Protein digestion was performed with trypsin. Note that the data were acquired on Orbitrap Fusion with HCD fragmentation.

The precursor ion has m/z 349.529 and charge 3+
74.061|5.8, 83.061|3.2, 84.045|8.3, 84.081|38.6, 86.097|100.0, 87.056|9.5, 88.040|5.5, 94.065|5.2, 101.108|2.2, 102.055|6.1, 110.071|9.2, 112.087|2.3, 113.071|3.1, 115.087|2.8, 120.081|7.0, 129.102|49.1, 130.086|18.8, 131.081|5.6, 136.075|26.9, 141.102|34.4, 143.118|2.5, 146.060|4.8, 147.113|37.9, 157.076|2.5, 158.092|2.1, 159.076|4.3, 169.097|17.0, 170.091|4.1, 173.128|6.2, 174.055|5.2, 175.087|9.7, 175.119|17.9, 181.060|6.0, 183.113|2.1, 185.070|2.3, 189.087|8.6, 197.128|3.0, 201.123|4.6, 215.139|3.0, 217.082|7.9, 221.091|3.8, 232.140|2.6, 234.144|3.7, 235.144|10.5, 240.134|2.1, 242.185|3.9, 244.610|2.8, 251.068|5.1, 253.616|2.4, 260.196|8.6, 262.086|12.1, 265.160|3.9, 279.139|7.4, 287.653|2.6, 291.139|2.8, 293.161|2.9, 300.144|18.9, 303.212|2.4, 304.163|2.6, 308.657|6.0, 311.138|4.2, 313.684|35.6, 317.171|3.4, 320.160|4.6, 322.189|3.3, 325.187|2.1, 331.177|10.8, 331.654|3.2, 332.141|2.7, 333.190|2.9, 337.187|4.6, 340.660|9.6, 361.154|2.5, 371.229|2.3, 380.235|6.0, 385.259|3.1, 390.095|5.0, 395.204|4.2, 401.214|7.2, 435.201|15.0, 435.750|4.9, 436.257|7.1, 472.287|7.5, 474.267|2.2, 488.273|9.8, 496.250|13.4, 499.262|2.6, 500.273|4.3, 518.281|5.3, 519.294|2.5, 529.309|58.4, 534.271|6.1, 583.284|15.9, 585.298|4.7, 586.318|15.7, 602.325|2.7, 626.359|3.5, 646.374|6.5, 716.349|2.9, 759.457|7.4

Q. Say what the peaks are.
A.
ion	m/z
y1^2	74.061
immonium E-18	84.045
immonium K-17	84.081
immonium L/I	86.097
immonium K	101.108
immonium E	102.055
y1-18	129.102
y1-17	130.086
a2	131.081
y1	147.113
b2	159.076
y2-18	242.185
y2	260.196
y3-18	371.229
y6^2	380.235
y7-18^2	435.750
y8^2	488.273
y4-18	500.273
y4	518.281
y5	646.374
y6	759.457

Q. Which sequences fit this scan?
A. ASELKEEIK (prob. 0.99)

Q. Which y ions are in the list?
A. y1, y2, y4, y5, y6 and y8.

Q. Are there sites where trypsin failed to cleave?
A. 1, namely after K5.

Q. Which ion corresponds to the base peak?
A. The annotation at m/z 86.097 is immonium L/I, which stands for the immonium ion of leucine or isoleucine.

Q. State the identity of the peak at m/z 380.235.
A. m/z 380.235 is due to y6^2, that is, the last 6 residues (LKEEIK), charge 2+.